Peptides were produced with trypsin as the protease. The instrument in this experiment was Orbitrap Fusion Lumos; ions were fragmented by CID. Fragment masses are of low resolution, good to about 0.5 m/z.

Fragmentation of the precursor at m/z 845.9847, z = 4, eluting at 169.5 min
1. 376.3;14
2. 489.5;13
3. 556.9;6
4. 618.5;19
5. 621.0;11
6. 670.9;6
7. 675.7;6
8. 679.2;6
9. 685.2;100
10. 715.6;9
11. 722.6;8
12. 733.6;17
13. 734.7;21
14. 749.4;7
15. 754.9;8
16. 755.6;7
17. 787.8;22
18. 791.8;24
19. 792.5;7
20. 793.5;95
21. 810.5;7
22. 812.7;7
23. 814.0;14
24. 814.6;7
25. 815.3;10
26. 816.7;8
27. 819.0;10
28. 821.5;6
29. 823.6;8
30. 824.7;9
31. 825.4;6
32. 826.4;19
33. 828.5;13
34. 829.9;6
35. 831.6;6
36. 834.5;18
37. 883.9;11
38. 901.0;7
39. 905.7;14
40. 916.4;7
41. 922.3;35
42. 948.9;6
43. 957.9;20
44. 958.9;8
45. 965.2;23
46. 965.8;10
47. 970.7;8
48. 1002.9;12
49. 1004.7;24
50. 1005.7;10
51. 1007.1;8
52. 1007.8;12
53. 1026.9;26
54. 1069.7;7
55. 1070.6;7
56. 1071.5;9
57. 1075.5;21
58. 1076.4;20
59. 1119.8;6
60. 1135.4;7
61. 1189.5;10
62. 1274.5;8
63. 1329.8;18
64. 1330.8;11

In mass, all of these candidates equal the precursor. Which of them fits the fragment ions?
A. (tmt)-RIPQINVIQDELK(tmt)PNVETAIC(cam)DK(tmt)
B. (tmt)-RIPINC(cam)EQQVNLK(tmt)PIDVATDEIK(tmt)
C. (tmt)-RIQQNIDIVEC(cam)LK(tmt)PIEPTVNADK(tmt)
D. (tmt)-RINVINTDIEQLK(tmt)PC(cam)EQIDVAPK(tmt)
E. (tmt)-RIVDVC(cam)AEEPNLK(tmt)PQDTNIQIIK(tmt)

Choice B ((tmt)-RIPINC(cam)EQQVNLK(tmt)PIDVATDEIK(tmt)). Matched b and y ions: 4 for A, 31 for B, 5 for C, 5 for D and 6 for E.

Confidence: 99%
Fragment matches: 376.3 y1, 489.5 y2, 618.5 y3, 733.6 y4, 834.5 y5, 905.7 y6, 1004.7 y7, 1119.8 y8, 1329.8 y10, 957.9 y13²⁺, 1007.1 y14²⁺, 1071.5 y15²⁺, 1135.4 y16²⁺, 823.6 b5, 556.9 b7²⁺, 621.0 b8²⁺, 734.7 b10²⁺, 791.8 b11²⁺, 1026.9 b13²⁺, 1075.5 b14²⁺, 1189.5 b16²⁺, 793.5 b16³⁺, 826.4 b17³⁺, 1274.5 b18²⁺, 883.9 b19³⁺, 922.3 b20³⁺, 965.2 b21³⁺, 1002.9 b22³⁺, 715.6 y4-H2O, 685.2 b9²⁺ or b13³⁺, 1005.7 y7 M+1, 1330.8 y10 M+1